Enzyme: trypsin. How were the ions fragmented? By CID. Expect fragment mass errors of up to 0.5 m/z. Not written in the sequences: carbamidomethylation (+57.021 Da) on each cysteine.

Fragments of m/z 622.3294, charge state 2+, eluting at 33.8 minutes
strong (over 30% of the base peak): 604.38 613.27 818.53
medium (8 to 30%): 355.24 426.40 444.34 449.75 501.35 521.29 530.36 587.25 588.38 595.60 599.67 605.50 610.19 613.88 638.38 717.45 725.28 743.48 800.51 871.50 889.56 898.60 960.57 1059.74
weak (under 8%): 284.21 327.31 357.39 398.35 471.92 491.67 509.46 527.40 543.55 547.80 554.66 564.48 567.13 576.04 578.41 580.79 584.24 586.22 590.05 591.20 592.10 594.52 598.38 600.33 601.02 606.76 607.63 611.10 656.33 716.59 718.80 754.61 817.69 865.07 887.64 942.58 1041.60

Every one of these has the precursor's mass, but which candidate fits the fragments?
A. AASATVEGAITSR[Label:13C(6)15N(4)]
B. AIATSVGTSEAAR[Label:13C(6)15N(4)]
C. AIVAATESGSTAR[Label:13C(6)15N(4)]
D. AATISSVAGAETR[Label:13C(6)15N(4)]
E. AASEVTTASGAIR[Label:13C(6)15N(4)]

Answer: C, AIVAATESGSTAR[Label:13C(6)15N(4)].

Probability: 0.99
Assignments: y3 at 357.39, y4 at 444.34, y5 at 501.35, y6 at 588.38, y7 at 717.45, y8 at 818.53, y9 at 889.56, y10 at 960.57, y11^2 at 530.36, y12^2 at 587.25, b3 at 284.21, b4 at 355.24, b5 at 426.40, b6 at 527.40, b7 at 656.33, b8 at 743.48, b9 at 800.51, b10 at 887.64, y9-H2O at 871.50, y10-H2O at 942.58, b6-H2O at 509.46, b7-H2O at 638.38, a4 at 327.31, a5 at 398.35, y11 or b12 at 1059.74, precursor-H2O^2 at 613.27